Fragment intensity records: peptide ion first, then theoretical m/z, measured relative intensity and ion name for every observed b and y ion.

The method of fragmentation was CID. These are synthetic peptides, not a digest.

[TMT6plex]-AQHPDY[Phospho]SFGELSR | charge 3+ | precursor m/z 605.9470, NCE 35
pk 175.119 2 y1
pk 262.151 4 y2
pk 283.666 5 b3²⁺
pk 301.207 5 b1
pk 332.192 1 b4²⁺
pk 375.235 12 y3
pk 389.706 16 b5²⁺
pk 429.266 22 b2
pk 504.278 6 y4
pk 511.221 19 b6²⁺
pk 519.718 1 y8²⁺
pk 554.737 8 b7²⁺
pk 561.299 28 y5
pk 566.325 100 b3
pk 577.232 4 y9²⁺
pk 625.758 93 y10²⁺
pk 628.271 4 b8²⁺
pk 656.782 4 b9²⁺
pk 663.378 1 b4
pk 694.288 2 y11²⁺
pk 708.367 15 y6
pk 721.303 18 b10²⁺
pk 758.317 1 y12²⁺
pk 777.845 6 b11²⁺
pk 778.405 5 b5
pk 795.400 18 y7
pk 821.361 3 b12²⁺
pk 1021.434 1 b6
pk 1038.429 13 y8
pk 1153.456 8 y9
pk 1250.509 6 y10

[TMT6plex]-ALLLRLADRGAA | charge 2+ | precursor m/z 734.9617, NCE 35
pk 301.207 3 b1
pk 374.215 54 y4
pk 414.291 7 b2
pk 415.236 1 y8²⁺
pk 455.326 2 b6²⁺
pk 471.778 3 y9²⁺
pk 489.242 3 y5
pk 490.845 3 b7²⁺
pk 527.375 8 b3
pk 528.320 3 y10²⁺
pk 548.358 30 b8²⁺
pk 560.279 5 y6
pk 584.862 4 y11²⁺
pk 626.409 30 b9²⁺
pk 640.460 14 b4
pk 654.919 14 b10²⁺
pk 673.363 10 y7
pk 690.438 78 b11²⁺
pk 796.561 6 b5
pk 829.464 1 y8
pk 909.645 2 b6
pk 942.548 2 y9
pk 980.682 3 b7
pk 1055.632 1 y10
pk 1095.709 100 b8
pk 1168.716 2 y11
pk 1251.810 1 b9

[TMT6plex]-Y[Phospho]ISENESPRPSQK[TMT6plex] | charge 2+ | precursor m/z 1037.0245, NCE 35
pk 376.276 15 y1
pk 471.290 2 y6²⁺
pk 473.200 16 b1
pk 504.334 5 y2
pk 514.806 2 y7²⁺
pk 579.327 1 y8²⁺
pk 586.284 13 b2
pk 591.366 4 y3
pk 636.349 5 y9²⁺
pk 673.316 4 b3
pk 688.419 62 y4
pk 693.319 3 b9²⁺
pk 700.870 3 y10²⁺
pk 741.845 1 b10²⁺
pk 744.386 6 y11²⁺
pk 785.361 3 b11²⁺
pk 800.928 11 y12²⁺
pk 802.359 34 b4
pk 844.520 9 y5
pk 849.390 6 b12²⁺
pk 916.401 30 b5
pk 941.573 100 y6
pk 1028.605 58 y7
pk 1045.444 28 b6
pk 1132.476 12 b7
pk 1157.648 22 y8
pk 1229.529 4 b8
pk 1271.691 40 y9
pk 1385.630 39 b9
pk 1400.733 10 y10
pk 1487.765 17 y11
pk 1569.715 2 b11
pk 1600.849 15 y12
pk 1697.773 12 b12

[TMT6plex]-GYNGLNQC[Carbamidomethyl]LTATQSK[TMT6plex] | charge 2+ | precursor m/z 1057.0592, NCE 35
pk 376.276 48 y1
pk 450.255 8 b2
pk 463.308 23 y2
pk 564.298 21 b3
pk 569.310 4 y8²⁺
pk 591.366 25 y3
pk 621.319 60 b4
pk 692.414 54 y4
pk 734.403 23 b5
pk 763.451 100 y5
pk 848.446 35 b6
pk 864.499 62 y6
pk 976.505 31 b7
pk 977.583 44 y7
pk 1136.536 29 b8
pk 1137.614 38 y8
pk 1249.620 37 b9
pk 1265.672 27 y9
pk 1350.667 33 b10
pk 1379.715 37 y10
pk 1421.704 17 b11
pk 1492.799 12 y11
pk 1522.752 17 b12
pk 1549.821 13 y12
pk 1650.811 15 b13
pk 1663.864 8 y13
pk 1737.843 12 b14

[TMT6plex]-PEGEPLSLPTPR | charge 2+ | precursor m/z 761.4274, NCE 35
pk 272.172 5 y2
pk 373.219 1 y3
pk 392.240 1 y7²⁺
pk 456.266 43 b2
pk 470.272 14 y4
pk 513.287 9 b3
pk 583.356 10 y5
pk 642.330 92 b4
pk 670.388 8 y6
pk 739.382 100 b5
pk 783.472 2 y7
pk 852.466 11 b6
pk 880.525 100 y8
pk 939.498 22 b7
pk 1009.568 6 y9
pk 1052.583 38 b8
pk 1066.589 50 y10
pk 1149.635 1 b9
pk 1195.632 6 y11
pk 1250.683 13 b10
pk 1347.736 10 b11

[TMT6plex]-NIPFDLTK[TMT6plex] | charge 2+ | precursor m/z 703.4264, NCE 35
pk 344.213 50 b1
pk 376.276 11 y1
pk 457.297 42 b2
pk 475.281 2 y6²⁺
pk 477.323 9 y2
pk 554.350 1 b3
pk 590.407 56 y3
pk 705.434 1 y4
pk 816.445 42 b5
pk 852.503 4 y5
pk 929.529 3 b6
pk 949.556 100 y6
pk 1030.577 3 b7
pk 1062.640 7 y7

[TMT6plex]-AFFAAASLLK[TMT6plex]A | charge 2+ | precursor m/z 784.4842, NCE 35
pk 301.207 7 b1
pk 447.313 9 y2
pk 448.276 13 b2
pk 560.397 11 y3
pk 560.850 3 y9²⁺
pk 595.344 13 b3
pk 634.384 3 y10²⁺
pk 666.381 20 b4
pk 673.481 9 y4
pk 737.418 20 b5
pk 739.960 100 b10²⁺
pk 760.513 19 y5
pk 808.456 12 b6
pk 831.550 15 y6
pk 895.488 8 b7
pk 902.587 17 y7
pk 973.624 14 y8
pk 1008.572 4 b8
pk 1120.693 12 y9
pk 1121.656 12 b9
pk 1267.761 9 y10

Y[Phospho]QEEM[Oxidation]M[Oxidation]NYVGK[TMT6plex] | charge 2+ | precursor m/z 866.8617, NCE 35
pk 372.096 10 b2
pk 376.276 18 y1
pk 433.297 100 y2
pk 501.138 6 b3
pk 532.366 57 y3
pk 552.275 4 y7²⁺
pk 616.796 4 y8²⁺
pk 630.181 5 b4
pk 681.318 17 y9²⁺
pk 695.429 26 y4
pk 745.347 3 y10²⁺
pk 777.216 13 b5
pk 809.472 32 y5
pk 924.252 5 b6
pk 956.507 18 y6
pk 1038.294 10 b7
pk 1103.543 29 y7
pk 1201.358 23 b8
pk 1232.585 16 y8
pk 1300.426 40 b9
pk 1357.448 7 b10
pk 1361.628 9 y9

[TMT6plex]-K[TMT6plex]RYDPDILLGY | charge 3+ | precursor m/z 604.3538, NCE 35
pk 182.081 4 y1
pk 239.103 11 y2
pk 352.187 5 y3
pk 465.271 1 y4
pk 511.313 46 b4²⁺
pk 559.840 1 b5²⁺
pk 578.355 2 y5
pk 617.353 19 b6²⁺
pk 673.895 24 b7²⁺
pk 730.437 64 b8²⁺
pk 786.979 100 b9²⁺
pk 790.435 10 y7
pk 815.490 54 b10²⁺
pk 1021.620 1 b4

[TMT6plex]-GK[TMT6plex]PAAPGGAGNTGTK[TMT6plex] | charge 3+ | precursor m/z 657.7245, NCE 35
pk 239.165 4 y2²⁺
pk 287.192 6 b1
pk 318.200 2 y4²⁺
pk 322.728 6 b2²⁺
pk 371.255 6 b3²⁺
pk 375.221 4 y5²⁺
pk 376.276 18 y1
pk 406.773 29 b4²⁺
pk 439.251 3 y7²⁺
pk 442.292 40 b5²⁺
pk 467.761 7 y8²⁺
pk 477.323 13 y2
pk 490.818 7 b6²⁺
pk 496.272 8 y9²⁺
pk 519.329 8 b7²⁺
pk 534.345 38 y3
pk 544.799 46 y10²⁺
pk 547.840 26 b8²⁺
pk 580.317 12 y11²⁺
pk 583.358 22 b9²⁺
pk 611.869 29 b10²⁺
pk 635.393 100 y4
pk 644.450 17 b2
pk 664.362 2 y13²⁺
pk 668.891 21 b11²⁺
pk 719.414 18 b12²⁺
pk 741.502 4 b3
pk 747.925 7 b13²⁺
pk 749.435 15 y5
pk 798.449 17 b14²⁺
pk 806.457 34 y6
pk 812.539 7 b4
pk 842.991 7 y14²⁺
pk 877.494 9 y7
pk 883.577 31 b5
pk 934.516 7 y8
pk 980.629 2 b6
pk 991.537 2 y9
pk 1037.651 4 b7
pk 1088.590 28 y10
pk 1159.627 4 y11
pk 1327.717 5 y13